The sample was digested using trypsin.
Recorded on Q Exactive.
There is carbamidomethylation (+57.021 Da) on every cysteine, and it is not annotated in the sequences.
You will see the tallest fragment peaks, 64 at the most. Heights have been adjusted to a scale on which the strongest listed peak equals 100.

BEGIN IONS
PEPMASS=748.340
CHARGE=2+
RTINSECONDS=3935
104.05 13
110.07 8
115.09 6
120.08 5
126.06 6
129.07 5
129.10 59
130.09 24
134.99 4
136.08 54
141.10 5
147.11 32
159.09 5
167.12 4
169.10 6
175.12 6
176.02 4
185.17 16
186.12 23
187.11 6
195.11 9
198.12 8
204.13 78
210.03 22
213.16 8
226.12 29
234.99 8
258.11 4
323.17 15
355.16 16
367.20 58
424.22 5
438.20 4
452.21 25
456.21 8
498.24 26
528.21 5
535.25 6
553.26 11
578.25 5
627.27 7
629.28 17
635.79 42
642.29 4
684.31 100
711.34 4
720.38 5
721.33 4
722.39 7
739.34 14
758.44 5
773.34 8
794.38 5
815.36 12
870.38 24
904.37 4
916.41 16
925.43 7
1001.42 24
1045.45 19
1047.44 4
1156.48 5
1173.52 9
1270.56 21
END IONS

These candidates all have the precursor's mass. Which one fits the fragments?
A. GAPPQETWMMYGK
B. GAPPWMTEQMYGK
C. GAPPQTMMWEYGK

(A)
Matches (b and y ions) = 14 for A, 12 for B and 11 for C.

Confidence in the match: secure
Explained peaks: 104.05 = immonium M | 129.07 = b2 | 129.10 = y1-H2O | 130.09 = y1-NH3 | 136.08 = immonium Y | 141.10 = internal AP-CO | 147.11 = y1 | 159.09 = immonium W | 167.12 = internal PP-CO | 169.10 = internal AP | 186.12 = y2-H2O | 187.11 = y2-NH3 | 195.11 = internal PP | 198.12 = a3 | 204.13 = y2 | 226.12 = b3 | 258.11 = internal QE | 323.17 = b4 | 355.16 = internal PQE | 367.20 = y3 | 452.21 = internal PPQE | 456.21 = internal PQET | 498.24 = y4 | 553.26 = internal PPQET | 578.25 = y9-H2O(2+) | 627.27 = y10-NH3(2+) | 629.28 = y5 | 635.79 = y10(2+) | 684.31 = y11(2+) | 739.34 = precursor-H2O(2+) | 815.36 = y6 | 916.41 = y7 | 1045.45 = y8 | 1156.48 = y9-NH3 | 1270.56 = y10